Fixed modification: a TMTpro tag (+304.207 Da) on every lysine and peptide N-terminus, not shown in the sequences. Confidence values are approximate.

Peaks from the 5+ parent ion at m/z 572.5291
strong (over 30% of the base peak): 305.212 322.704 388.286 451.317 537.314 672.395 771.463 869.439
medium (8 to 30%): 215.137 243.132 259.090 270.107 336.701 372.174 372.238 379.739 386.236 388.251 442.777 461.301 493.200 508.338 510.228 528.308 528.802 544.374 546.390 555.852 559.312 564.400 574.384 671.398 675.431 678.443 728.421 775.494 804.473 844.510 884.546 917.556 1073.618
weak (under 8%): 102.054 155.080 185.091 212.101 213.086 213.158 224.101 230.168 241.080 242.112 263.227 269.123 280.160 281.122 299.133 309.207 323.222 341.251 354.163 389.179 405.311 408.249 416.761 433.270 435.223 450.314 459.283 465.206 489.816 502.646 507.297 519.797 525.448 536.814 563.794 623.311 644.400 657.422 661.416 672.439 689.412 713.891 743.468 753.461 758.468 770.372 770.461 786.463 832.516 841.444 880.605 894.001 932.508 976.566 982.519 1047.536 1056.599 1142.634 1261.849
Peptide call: QGS[Phospho]LVLEELKPGSGPNLK
Est. probability: 0.95
Modified residues: phosphorylation on S3 | Elemental formula: C106[13C]21H216N25[15N]6O39P | Explained intensity: 64% | Backbone bonds with an ion: 12 of 17 | Stretches of unproven order: G2-L4, E7-L9, G12-S13
Peak assignments: 451.317 is y1 | 564.400 is y2 | 678.443 is y3 | 775.494 is y4 | 388.251 is y4^2 | 832.516 is y5 | 416.761 is y5^2 | 976.566 is y7 | 1073.618 is y8 | 537.314 is y8^2 | 753.461 is y9^2 | 502.646 is y9^3 | 433.270 is b1 | 770.372 is b4 | 869.439 is b5 | 982.519 is b6 | 546.390 is y2-H2O | 661.416 is y3-NH3 | 758.468 is y4-NH3 | 379.739 is y4-NH3^2 | 408.249 is y5-NH3^2 | 1056.599 is y8-NH3 | 528.308 is y8-H2O^2 | 528.802 is y8-NH3^2 | 559.312 is b3-H3PO4 | 672.395 is b4-H3PO4 | 771.463 is b5-H3PO4 | 884.546 is b6-H3PO4 | 1142.634 is b8-H3PO4 | 844.510 is b10-H3PO4^2 | 841.444 is a5 | 155.080 is int. PG | 212.101 is int. PN | 213.158 is int. LV | 215.137 is int. LE-CO | 224.101 is int. PGS-H2O | 241.080 is int. EE-H2O | 242.112 is int. PGS | 243.132 is int. LE | 259.090 is int. EE | 269.123 is int. GPN | 299.133 is int. PGSG | 354.163 is int. LEE-H2O | 372.174 is int. LEE | 510.228 is int. PGSGPN | 657.422 is int. ELK-H2O | 675.431 is int. ELK | 804.473 is int. EELK | 102.054 is immonium E | 305.212 is cleaved tag

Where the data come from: Phosphoproteomics runs (pSer/pThr/pTyr) of TMT-labelled multiplexed samples, acquired in several TMT batches, each fractionated before LC-MS. Sample details: fraction: 5. Digestion was done with trypsin. Fragmentation | HCD.